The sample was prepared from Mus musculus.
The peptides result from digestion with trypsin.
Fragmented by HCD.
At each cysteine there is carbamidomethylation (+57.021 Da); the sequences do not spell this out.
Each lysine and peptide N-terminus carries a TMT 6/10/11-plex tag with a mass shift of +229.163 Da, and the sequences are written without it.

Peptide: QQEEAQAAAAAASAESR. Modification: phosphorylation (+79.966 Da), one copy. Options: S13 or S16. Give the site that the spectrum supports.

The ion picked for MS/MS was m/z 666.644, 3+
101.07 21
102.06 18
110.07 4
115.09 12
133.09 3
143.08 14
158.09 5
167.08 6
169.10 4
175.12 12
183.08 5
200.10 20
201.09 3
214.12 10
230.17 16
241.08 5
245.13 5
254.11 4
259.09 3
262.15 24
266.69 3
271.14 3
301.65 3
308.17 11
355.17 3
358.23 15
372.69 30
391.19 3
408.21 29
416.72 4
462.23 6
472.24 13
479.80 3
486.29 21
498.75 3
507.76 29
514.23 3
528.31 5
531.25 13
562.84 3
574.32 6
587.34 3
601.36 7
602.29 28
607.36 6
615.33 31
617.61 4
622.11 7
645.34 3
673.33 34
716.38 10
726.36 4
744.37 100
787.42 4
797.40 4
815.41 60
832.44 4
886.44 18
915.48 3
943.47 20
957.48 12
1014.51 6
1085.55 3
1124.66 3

Result: site S13, QQEEAQAAAAAAS(+79.97)AESR. Compatible with y2 at 262.15, y3 at 391.19 and y4 at 462.23: S13. Not compatible: S16.

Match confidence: confident
Identified fragments: {"b4": 744.37, "b5": 815.41, "y7-H3PO4": 673.33, "b3": 615.33, "y9-H3PO4++": 408.21, "y6-H3PO4": 602.29, "y2": 262.15, "b2": 486.29, "Imm-Q": 101.07, "int. AQ": 200.10, "b6": 943.47, "y10-H3PO4": 886.44, "Imm-E": 102.06, "tag ion": 230.17, "b1": 358.23, "int. AA": 143.08, "y5-H3PO4": 531.25, "y1": 175.12, "y11-H3PO4": 957.48, "int. AA-CO": 115.09, "int. AAA": 214.12, "a4": 716.38, "y4": 462.23, "b7": 1014.51, "y1-NH3": 158.09, "y2-NH3": 245.13, "int. EA-H2O": 183.08, "int. EE-H2O": 241.08, "b4-H2O": 726.36, "b5-H2O": 797.40, "a5": 787.42, "int. EA": 201.09, "a6": 915.48, "y3": 391.19, "y6-H3PO4++": 301.65, "int. AQA": 271.14, "b8": 1085.55, "a3": 587.34, "int. EE": 259.09}